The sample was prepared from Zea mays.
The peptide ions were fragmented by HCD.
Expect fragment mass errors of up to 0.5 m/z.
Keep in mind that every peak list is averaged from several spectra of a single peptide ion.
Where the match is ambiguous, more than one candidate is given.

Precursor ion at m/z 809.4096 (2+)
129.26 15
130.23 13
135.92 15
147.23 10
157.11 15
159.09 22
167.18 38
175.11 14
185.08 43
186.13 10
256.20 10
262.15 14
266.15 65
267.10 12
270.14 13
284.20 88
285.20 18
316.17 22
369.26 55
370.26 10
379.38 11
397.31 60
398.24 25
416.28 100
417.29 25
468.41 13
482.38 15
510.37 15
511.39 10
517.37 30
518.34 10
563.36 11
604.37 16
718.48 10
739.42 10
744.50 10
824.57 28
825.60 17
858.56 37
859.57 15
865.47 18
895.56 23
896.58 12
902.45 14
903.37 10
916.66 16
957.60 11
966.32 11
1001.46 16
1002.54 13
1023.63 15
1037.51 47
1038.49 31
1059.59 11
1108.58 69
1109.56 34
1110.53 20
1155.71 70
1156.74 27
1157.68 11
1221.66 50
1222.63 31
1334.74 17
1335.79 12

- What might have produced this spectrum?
  1. PSVIIAGDFNSTPGDK	0.99

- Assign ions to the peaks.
  147.23 (y1), 157.11 (a2), 167.18 (b2-H2O), 185.08 (b2), 256.20 (a3), 262.15 (y2), 266.15 (b3-H2O), 284.20 (b3), 369.26 (a4), 379.38 (b4-H2O), 397.31 (b4), 416.28 (y4), 417.29 (y4 13C), 482.38 (a5), 510.37 (b5), 517.37 (y5), 518.34 (y5 13C), 563.36 (b6-H2O), 604.37 (y6), 718.48 (y7), 865.47 (y8), 1037.51 (y10), 1038.49 (y10 13C), 1108.58 (y11), 1109.56 (y11 13C), 1221.66 (y12), 1222.63 (y12 13C), 1334.74 (y13), 1335.79 (y13 13C)

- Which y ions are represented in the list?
  y1, y2, y4, y5, y6, y7, y8, y10, y11, y12 and y13.

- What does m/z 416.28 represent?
  What appears at m/z 416.28 is y4, namely the last 4 residues (PGDK), charge 1+.

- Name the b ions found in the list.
  b2, b3, b4 and b5.